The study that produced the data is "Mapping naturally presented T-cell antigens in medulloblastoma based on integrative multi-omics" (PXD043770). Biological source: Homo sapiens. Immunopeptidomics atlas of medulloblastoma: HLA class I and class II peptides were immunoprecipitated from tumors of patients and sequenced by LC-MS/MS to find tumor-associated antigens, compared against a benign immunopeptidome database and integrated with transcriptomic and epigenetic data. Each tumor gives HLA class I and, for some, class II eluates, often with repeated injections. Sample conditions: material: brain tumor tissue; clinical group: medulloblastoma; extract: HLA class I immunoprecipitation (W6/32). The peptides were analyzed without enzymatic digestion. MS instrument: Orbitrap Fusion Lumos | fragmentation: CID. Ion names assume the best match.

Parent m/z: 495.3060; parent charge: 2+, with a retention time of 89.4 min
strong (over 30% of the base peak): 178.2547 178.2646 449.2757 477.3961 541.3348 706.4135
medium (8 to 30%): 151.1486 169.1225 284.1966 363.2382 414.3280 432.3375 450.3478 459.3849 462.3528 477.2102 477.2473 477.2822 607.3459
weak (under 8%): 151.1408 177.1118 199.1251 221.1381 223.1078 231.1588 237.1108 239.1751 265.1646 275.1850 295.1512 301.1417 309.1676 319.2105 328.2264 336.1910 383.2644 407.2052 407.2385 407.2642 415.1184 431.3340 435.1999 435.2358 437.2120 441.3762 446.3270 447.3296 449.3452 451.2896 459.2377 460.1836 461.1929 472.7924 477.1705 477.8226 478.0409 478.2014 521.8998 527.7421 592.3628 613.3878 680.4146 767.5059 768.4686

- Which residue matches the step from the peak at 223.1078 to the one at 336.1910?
  With a residue mass of 113.0841, leucine or isoleucine (L/I) matches the gap of 113.0832.

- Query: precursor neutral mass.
  988.597 Da, where the mass equals 2 times (m/z − 1.00728).

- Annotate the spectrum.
  223.1078,y2
284.1966,b3
336.1910,y3
383.2644,b4
449.2757,y4
541.3348,b6
607.3459,y6
706.4135,y7
767.5059,b8

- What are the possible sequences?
  AVIVGTILGF (almost certain, 99%)

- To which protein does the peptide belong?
  Excitatory amino acid transporter 1 (SLC1A3, P43003), residues 57 to 66.